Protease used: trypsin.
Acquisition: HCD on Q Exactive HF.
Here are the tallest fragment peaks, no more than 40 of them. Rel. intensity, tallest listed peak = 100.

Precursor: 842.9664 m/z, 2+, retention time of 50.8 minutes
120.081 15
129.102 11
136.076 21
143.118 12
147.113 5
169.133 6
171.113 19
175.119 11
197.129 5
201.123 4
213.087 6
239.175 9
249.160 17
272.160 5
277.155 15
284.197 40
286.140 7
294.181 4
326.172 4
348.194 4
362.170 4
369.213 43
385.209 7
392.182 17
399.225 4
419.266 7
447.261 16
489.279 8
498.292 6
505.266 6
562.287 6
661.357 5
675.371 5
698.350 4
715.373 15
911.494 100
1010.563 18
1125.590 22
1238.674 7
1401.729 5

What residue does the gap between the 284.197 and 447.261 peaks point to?
Gap 163.064: tyrosine (Y), residue mass 163.063.

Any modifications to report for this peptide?
Nope.

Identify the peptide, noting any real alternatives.
AVIYIDVPVPEVQSR
Conf.: 0.99

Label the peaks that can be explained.
y1 175.119
y4 489.279
y6 715.373
y8 911.494
y9 1010.563
y10 1125.590
y11 1238.674
y12 1401.729
b2 171.113
b3 284.197
b4 447.261
b6 675.371
y6-NH3 698.350
a2 143.118
a4 419.266
int VP-CO 169.133
int VP 197.129
int IY-CO 249.160
int IY 277.155
int PVP 294.181
int VPE 326.172
int YID 392.182
int IYID 505.266
Y immonium 136.076

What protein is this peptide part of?
NADH dehydrogenase [ubiquinone] 1 alpha subcomplex subunit 10, mitochondrial (Ndufa10, Q99LC3), residues 203 to 217.

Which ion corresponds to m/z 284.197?
The annotation at m/z 284.197 is b3, which stands for the first 3 residues (AVI), charge 1+.

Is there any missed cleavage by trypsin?
None were missed.

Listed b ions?
b2, b3, b4 and b6.